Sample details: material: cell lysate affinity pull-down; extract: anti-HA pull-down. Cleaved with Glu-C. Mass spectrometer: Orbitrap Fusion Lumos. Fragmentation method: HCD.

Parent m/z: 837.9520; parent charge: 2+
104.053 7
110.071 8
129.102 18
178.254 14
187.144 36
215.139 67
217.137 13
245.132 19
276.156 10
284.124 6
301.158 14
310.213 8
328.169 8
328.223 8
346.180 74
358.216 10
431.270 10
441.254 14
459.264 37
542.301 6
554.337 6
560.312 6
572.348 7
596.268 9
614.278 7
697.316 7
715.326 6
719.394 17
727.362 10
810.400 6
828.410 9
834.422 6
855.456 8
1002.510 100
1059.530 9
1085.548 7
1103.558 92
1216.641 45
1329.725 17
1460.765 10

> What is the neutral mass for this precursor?
Multiplying (m/z − 1.00728) by 2 gives a neutral mass of 1673.889 Da.

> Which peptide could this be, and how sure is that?
TLMLITPADSGSVLKE
Estimated probability: 0.99
Lower-ranked matches: n/a

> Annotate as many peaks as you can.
[(276.156, "y2"), (719.394, "y7"), (834.422, "y8"), (1002.510, "y10"), (1103.558, "y11"), (1216.641, "y12"), (1329.725, "y13"), (1460.765, "y14"), (215.139, "b2"), (346.180, "b3"), (459.264, "b4"), (572.348, "b5"), (1085.548, "y11-H2O"), (328.169, "b3-H2O"), (441.254, "b4-H2O"), (554.337, "b5-H2O"), (187.144, "a2"), (431.270, "a4"), (217.137, "LM-CO internal"), (245.132, "LM internal"), (284.124, "PAD internal"), (310.213, "LIT-H2O internal"), (328.223, "LIT internal"), (358.216, "LML internal"), (104.053, "imm M")]

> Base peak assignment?
The peak at m/z 1002.510 is assigned to y10, which represents the last 10 residues (PADSGSVLKE), charge 1+.

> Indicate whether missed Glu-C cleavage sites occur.
Zero.

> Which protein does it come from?
Band 4.1-like protein 5 (EPB41L5, Q9HCM4), residues 615 to 630.